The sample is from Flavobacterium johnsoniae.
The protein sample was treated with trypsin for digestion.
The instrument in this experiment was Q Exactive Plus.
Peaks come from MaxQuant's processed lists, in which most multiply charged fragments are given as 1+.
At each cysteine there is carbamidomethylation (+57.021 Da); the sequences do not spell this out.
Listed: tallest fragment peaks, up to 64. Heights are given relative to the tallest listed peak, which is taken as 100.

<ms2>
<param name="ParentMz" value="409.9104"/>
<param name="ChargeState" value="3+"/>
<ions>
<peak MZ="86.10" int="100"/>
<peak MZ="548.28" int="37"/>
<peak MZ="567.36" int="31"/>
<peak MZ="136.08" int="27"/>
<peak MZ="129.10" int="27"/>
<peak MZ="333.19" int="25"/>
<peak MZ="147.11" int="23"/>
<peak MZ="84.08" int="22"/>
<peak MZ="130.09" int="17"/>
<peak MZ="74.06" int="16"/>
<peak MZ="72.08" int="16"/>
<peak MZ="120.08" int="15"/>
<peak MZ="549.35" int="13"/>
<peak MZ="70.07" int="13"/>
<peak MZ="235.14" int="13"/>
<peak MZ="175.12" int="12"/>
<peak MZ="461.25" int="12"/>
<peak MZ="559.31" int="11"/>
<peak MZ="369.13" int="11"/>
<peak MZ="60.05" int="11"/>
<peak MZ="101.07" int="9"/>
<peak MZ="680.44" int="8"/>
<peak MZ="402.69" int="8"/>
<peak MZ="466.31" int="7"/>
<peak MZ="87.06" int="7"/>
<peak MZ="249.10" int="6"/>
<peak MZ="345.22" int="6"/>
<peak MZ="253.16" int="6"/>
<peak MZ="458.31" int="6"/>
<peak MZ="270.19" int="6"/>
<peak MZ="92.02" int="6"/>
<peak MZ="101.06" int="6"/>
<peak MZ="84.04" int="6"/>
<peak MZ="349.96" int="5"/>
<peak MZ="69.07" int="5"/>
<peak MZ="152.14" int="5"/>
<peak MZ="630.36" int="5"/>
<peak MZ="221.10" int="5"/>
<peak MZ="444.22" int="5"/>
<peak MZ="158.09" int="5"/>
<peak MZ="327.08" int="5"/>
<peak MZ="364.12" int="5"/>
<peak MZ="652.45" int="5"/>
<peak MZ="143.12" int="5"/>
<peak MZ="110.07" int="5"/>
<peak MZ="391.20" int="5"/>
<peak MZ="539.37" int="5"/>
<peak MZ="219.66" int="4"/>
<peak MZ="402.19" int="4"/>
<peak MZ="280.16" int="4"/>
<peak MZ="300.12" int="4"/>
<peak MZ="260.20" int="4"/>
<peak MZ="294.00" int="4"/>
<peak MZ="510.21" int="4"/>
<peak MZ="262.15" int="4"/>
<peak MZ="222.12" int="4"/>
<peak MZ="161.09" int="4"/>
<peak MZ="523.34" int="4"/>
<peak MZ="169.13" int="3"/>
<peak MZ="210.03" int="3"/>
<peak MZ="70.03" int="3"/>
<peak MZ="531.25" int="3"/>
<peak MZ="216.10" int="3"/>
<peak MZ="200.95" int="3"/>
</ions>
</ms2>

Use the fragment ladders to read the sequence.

Precursor record: m/z 409.9104 | charge 3+ | neutral mass 1226.709 Da.

y ladder as read from the C-terminus, with water plus a proton (19.018) as the base:
y1 175.12: +156.10 = R
y2 262.15: +87.03 = S
y3 333.19: +71.04 = A
y4 461.25: +128.06 = Q
y5 548.28: +87.03 = S
The gap from the last y ion to the whole peptide (MH+) is 679.44, which corresponds to an unresolved gap

From the N-terminus, the b series, with one proton (1.007) as its origin:
b2 270.19: +269.18 = a gap that may be L/I + R (this step gives no order)
b4 466.31: +196.12 = a gap that may be P + V (this step gives no order)
b5 567.36: +101.05 = T
b6 680.44: +113.08 = L/I

Partial sequence: <269.18><196.12>TLSQASR. L stands for leucine or isoleucine, which have the same mass.

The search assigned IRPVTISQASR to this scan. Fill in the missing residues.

IR accounts for the 269.18 gap (calc. 269.185).
PV accounts for the 196.12 gap (calc. 196.121).
The peptide's calculated mass is 1226.710 Da.

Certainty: 99%
Peak labels:
ion	m/z
y(1) +R	175.12
y(2) +S	262.15
y(3) +A	333.19
y(4) +Q	461.25
y(5) +S	548.28
b(2) +IR	270.19
b(4) +PV	466.31
b(5) +T	567.36
b(6) +I	680.44
y(1)-17	158.09
y(4)-17	444.22
y(4)-18(2+)	222.12
y(5)-17	531.25
b(2)-17	253.16
b(5)-18	549.35
a(5)	539.37
a(6)	652.45
SQ internal	216.10
imm. S	60.05
imm. P	70.07
imm. V	72.08
imm. T	74.06
imm. Q-17	84.04
imm. L/I	86.10
imm. Q	101.07